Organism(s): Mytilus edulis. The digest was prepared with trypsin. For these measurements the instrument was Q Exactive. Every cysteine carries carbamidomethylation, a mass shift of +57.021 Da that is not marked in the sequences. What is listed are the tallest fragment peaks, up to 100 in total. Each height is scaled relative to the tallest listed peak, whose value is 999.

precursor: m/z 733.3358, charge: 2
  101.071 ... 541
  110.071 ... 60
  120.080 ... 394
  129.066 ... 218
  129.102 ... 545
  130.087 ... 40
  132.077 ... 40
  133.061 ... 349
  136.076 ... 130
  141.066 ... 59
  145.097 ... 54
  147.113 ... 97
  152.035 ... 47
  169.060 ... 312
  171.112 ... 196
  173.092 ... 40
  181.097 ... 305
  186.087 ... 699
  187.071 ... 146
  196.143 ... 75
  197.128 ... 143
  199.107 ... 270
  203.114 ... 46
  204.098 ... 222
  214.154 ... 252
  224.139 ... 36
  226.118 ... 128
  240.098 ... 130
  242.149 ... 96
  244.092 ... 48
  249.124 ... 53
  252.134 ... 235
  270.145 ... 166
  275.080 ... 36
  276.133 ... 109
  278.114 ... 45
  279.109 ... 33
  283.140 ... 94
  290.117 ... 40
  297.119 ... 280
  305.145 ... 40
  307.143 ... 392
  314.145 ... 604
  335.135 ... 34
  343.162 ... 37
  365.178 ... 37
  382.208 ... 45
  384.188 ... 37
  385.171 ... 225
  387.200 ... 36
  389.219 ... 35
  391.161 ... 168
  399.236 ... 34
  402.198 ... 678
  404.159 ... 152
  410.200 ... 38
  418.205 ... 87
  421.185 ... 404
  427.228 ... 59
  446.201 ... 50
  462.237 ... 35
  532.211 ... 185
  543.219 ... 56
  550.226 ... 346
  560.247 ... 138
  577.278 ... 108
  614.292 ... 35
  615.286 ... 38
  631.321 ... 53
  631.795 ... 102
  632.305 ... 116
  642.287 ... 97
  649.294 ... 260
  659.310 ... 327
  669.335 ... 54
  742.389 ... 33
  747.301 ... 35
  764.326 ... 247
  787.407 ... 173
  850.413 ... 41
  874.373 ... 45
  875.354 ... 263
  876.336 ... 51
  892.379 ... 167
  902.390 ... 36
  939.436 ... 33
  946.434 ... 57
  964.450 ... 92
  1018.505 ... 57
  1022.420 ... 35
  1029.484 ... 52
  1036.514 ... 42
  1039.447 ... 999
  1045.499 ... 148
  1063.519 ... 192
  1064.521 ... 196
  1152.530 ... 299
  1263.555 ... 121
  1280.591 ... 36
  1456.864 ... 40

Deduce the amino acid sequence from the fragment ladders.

Precursor at m/z 733.3358 and 2+, hence neutral mass 1464.657 Da.

y ladder, read from the C-terminal end, beginning with water plus a proton (19.018):
y1 147.113: +128.095 = K
y2 307.143: +160.030 = C(+57.02)
y3 421.185: +114.042 = N
y4 550.226: +129.041 = E
y5 649.294: +99.068 = V
y6 764.326: +115.032 = D
y7 892.379: +128.053 = Q
y8 1039.447: +147.068 = F
y9 1152.530: +113.083 = L/I
y10 1280.591: +128.061 = Q
MH+ exceeds the last y ion by 185.07, corresponding to maybe A + N, or G + Q; order not shown

b ions in order from the N-terminus, measured from a proton (1.007):
b2 186.087: +185.080 = maybe A + N, or G + Q; order not shown
b3 314.145: +128.058 = Q
b4 427.228: +113.083 = L/I
b 1045.499: +618.271 = unidentified residues
Beyond the last b ion, up to the whole peptide (MH+, less water): 402.15 = unidentified residues

So far the sequence reads {185.080}QLFQDVENCK, with masses in place of the unread parts. Read L as L or I.

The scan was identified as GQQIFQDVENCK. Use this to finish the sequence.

GQ accounts for the 185.080 gap (calc. 185.080).
Total: 1464.667 Da calculated, 1464.657 Da from the precursor.

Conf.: probable, 90%
Fragment assignments: y1 147.113; y2 307.143; y3 421.185; y4 550.226; y5 649.294; y6 764.326; y7 892.379; y8 1039.447; y9 1152.530; y10 1280.591; b2 186.087; b3 314.145; b4 427.228; b9 1045.499; y1-H2O 129.102; y1-NH3 130.087; y2-NH3 290.117; y3-NH3 404.159; y6-NH3 747.301; y7-H2O 874.373; y7-NH3 875.354; y8-NH3 1022.420; y10-NH3 1263.555; y10-H2O(2+) 631.795; b2-NH3 169.060; b3-NH3 297.119; b4-NH3 410.200; a4 399.236; internal QI-CO 214.154; internal QI 242.149; internal QD 244.092; internal NC 275.080; internal FQ 276.133; internal QDV 343.162; internal QIF 389.219; internal FQD 391.161; immonium Q 101.071; immonium F 120.080